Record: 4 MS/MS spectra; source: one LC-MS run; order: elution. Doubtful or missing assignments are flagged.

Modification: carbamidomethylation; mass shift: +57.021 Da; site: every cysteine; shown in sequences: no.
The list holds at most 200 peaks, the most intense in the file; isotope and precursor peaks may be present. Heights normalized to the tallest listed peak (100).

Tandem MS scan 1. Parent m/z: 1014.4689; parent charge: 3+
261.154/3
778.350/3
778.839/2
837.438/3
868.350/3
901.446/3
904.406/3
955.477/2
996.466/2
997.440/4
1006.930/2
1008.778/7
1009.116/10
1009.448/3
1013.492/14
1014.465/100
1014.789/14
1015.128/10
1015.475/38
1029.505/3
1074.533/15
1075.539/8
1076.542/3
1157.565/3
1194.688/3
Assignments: 1014.47 -> precursor^3 | 1009.12 -> precursor-NH3^3 M+1 | 1008.78 -> precursor-NH3^3 | 1009.45 -> precursor-NH3^3 M+2 | 261.15 -> y2 | 901.45 -> y7 | 778.35 -> b14^2 | 1029.51 -> y8 | 1157.57 -> y9
Assignment: SLDDRPKENGQAEDSNQQQQQQQQNK - tentative

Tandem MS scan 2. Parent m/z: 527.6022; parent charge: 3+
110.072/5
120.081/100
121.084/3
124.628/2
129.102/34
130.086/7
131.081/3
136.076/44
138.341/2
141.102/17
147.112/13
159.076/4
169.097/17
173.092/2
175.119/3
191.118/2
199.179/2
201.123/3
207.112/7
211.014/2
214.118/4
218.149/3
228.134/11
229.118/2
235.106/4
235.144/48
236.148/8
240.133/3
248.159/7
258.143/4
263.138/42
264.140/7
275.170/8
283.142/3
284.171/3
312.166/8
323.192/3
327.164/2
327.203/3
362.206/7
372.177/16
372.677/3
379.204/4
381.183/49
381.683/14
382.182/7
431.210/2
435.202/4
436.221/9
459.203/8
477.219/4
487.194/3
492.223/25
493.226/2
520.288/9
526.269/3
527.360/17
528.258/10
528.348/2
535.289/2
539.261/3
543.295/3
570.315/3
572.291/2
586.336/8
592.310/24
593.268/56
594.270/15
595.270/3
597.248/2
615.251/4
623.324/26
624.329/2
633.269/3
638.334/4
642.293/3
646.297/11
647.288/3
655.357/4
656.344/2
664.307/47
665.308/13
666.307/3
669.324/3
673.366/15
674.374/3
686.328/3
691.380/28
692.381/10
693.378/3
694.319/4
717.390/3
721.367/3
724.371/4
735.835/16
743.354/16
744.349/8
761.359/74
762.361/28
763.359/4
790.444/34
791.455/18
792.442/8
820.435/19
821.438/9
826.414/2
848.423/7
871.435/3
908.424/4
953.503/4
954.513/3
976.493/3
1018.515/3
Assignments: 120.08 -> imm. F | 761.36 -> y7 | 593.27 -> y5 | 381.18 -> y7^2 | 664.31 -> y6 | 129.10 -> y1-H2O | 762.36 -> y7 M+1 | 492.22 -> y4 | 820.44 -> b7 | 141.10 -> int PA-CO | 169.10 -> int PA | 372.18 -> y7-H2O^2 | 743.35 -> y7-H2O | 594.27 -> y5 M+1 | 673.37 -> b6 | 381.68 -> y7^2 M+1 | 665.31 -> y6 M+1 | 147.11 -> y1 | 646.30 -> y6-H2O | 228.13 -> int LN | 821.44 -> b7 M+1 | 275.17 -> y2 | 792.44 -> a7 | 586.34 -> b5 | 207.11 -> int SF-CO | 382.18 -> y7^2 M+2 | 130.09 -> y1-NH3 | 214.12 -> int NV | 258.14 -> y2-NH3 | 763.36 -> y7 M+2 | 159.08 -> int TG | 435.20 -> y3 | 235.11 -> int SF | 615.25 -> int PATGCQ | 655.36 -> b6-H2O | 908.42 -> y8 | 372.68 -> y7-H2O^2 M+1 | 121.08 -> imm. F M+1 | 674.37 -> b6 M+1 | 131.08 -> int TG-CO | 595.27 -> y5 M+2 | 487.19 -> int PATGC | 666.31 -> y6 M+2 | 327.20 -> int LNV | 327.16 -> int PATG | 493.23 -> y4 M+1 | 656.34 -> b6-NH3 | 173.09 -> int AT
Assignment: MKLNVSFPATGCQK - confident
Modifications: only the fixed ones
Elemental formula: C68H113N19O20S2
Precursor error: -0.2 ppm
Further peaks fit a co-eluting peptide: VYVVGVGMTK (2+, m/z 526.79): 248.16 -> y2 | 263.14 -> b2 | 362.21 -> b3 | 436.22 -> y4 | 535.29 -> y5 | 592.31 -> y6 | 691.38 -> y7 | 790.44 -> y8 | 953.50 -> y9

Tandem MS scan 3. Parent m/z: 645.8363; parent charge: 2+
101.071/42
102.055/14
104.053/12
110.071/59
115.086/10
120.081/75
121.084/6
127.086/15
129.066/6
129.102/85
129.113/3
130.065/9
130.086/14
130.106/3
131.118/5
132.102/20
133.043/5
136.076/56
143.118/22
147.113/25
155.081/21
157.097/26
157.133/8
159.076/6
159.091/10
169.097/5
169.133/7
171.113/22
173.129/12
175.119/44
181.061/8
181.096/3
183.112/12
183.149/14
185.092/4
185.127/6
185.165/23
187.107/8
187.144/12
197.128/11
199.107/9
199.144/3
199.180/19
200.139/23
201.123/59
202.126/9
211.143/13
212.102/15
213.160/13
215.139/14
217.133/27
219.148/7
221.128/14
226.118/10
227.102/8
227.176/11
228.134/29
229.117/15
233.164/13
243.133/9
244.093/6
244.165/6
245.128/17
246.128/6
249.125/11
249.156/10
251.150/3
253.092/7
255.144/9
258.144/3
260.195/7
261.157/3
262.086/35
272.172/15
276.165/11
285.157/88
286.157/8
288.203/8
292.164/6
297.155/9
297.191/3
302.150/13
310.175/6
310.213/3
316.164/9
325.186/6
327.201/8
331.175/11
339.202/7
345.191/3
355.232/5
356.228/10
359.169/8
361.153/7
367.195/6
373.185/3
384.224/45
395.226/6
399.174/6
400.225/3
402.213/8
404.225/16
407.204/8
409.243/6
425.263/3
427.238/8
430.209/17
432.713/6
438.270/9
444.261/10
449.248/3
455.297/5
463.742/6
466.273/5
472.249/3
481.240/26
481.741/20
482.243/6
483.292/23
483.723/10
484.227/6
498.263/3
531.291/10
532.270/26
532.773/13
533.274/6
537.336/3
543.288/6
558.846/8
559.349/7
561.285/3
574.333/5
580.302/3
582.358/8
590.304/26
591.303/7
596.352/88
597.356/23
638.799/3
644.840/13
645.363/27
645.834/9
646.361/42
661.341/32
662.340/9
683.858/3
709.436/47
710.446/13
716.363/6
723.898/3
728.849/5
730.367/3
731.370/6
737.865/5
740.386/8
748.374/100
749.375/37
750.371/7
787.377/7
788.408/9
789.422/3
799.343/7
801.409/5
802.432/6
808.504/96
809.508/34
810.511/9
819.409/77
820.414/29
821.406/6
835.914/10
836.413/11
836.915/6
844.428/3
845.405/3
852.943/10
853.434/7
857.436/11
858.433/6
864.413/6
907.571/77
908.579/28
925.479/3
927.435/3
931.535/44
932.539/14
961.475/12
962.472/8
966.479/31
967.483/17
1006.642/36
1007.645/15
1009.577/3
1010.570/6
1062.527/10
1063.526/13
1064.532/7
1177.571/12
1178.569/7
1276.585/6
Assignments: 748.37 -> y6 | 819.41 -> y7 | 120.08 -> imm. F | 175.12 -> y1 | 101.07 -> imm. Q | 749.38 -> y6 M+1 | 661.34 -> y5 | 966.48 -> y8 | 820.41 -> y7 M+1 | 228.13 -> b3 | 532.27 -> y9^2 | 590.30 -> y4 | 200.14 -> a3 | 171.11 -> b2 | 143.12 -> a2 | 967.48 -> y8 M+1 | 404.23 -> y3 | 212.10 -> int GGP | 302.15 -> int GPF | 1063.53 -> y9 | 532.77 -> y9^2 M+1 | 1177.57 -> y11 | 276.17 -> y2 | 159.09 -> imm. W | 645.83 -> precursor^2 | 316.16 -> int PFA | 662.34 -> y5 M+1 | 359.17 -> int GGPF | 591.30 -> y4 M+1 | 1064.53 -> y9 M+1 | 1178.57 -> y11 M+1 | 325.19 -> b4 | 543.29 -> b6 | 121.08 -> imm. F M+1 | 533.27 -> y9^2 M+2 | 373.19 -> int GPFA | 297.19 -> a4 | 730.37 -> y6-H2O | 129.11 -> imm. R
Assignment: LGGPFASAWQTR - confident
Modifications: none
Elemental formula: C59H87N17O16
Precursor error: +4.9 ppm
Further peaks fit a co-eluting peptide: GVQVVVIPAGVPR (2+, m/z 645.90): 157.10 -> b2 | 272.17 -> y2 | 285.16 -> b3 | 384.22 -> b4 | 483.29 -> b5 | 582.36 -> b6 | 596.35 -> y6 | 709.44 -> y7 | 808.50 -> y8 | 907.57 -> y9 | 1006.64 -> y10

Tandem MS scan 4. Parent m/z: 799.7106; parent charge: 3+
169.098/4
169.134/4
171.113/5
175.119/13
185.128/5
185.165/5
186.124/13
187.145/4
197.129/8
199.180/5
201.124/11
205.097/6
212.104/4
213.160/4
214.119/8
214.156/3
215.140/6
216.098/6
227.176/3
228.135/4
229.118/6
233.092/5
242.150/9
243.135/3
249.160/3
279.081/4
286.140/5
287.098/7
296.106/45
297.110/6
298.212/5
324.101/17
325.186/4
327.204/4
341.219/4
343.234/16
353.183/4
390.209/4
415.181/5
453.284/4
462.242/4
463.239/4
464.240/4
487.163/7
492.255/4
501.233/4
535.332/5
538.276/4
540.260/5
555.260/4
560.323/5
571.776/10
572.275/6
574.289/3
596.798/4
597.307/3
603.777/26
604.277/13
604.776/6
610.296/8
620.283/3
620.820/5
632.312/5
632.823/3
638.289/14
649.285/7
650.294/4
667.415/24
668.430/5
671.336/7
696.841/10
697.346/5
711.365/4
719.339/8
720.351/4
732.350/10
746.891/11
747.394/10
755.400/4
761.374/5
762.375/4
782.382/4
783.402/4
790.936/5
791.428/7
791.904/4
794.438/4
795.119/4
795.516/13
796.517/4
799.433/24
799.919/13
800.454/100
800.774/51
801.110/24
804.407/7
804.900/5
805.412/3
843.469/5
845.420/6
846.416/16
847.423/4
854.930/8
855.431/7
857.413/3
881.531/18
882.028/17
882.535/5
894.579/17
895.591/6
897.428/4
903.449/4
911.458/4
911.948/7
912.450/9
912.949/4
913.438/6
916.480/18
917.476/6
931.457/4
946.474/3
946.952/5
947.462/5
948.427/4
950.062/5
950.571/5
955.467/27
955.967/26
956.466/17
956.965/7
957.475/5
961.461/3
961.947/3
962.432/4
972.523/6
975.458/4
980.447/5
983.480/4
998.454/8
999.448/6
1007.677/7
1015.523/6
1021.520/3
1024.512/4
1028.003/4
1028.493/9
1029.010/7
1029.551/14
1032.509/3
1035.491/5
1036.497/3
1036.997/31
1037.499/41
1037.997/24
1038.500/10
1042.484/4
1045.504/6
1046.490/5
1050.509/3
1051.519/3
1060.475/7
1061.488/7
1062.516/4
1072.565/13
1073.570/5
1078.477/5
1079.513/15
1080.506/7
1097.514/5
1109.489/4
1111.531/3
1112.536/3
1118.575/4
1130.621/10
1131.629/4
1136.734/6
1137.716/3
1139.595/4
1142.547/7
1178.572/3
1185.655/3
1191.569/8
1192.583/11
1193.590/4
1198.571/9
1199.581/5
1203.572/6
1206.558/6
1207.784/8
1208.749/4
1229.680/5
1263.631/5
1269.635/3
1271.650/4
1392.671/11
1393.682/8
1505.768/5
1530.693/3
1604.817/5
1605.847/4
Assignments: none made
Assignment: unidentified
Part of the spectrum fits: DGNITVTDMDFIEK (2+, m/z 799.38): 287.10 -> b3 | 501.23 -> b5 | 998.45 -> y8 | 1097.51 -> y9 | 1198.57 -> y10

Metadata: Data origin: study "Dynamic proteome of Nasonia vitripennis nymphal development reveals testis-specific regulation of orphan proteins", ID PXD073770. The biological material was derived from Nasonia vitripennis. For digestion, trypsin was used. Acquisition was done on Q Exactive HF.